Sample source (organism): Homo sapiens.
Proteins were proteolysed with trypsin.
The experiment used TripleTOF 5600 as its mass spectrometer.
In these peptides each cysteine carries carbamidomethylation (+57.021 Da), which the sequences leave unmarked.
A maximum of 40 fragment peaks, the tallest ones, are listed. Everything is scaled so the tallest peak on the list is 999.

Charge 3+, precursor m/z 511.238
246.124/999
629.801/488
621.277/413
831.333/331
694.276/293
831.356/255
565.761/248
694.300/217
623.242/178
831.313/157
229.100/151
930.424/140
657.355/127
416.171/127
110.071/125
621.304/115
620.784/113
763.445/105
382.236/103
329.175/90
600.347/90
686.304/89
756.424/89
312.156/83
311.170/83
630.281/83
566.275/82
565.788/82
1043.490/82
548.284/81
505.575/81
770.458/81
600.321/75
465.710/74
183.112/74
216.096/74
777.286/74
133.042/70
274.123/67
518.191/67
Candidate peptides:
1. CIQSLVHACQCR (99%)
PTMs: only the fixed ones | Bonds covered: 7 of 11 | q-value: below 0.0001
Annotation:
110.07,Imm-H
133.04,a1
246.12,a2
274.12,b2
416.17,y6++
465.71,y7++
565.76,y9++
620.78,y10-H2O++
621.28,y10-NH3++
623.24,y4
629.80,y10++
694.28,y5
831.33,y6
1043.49,y8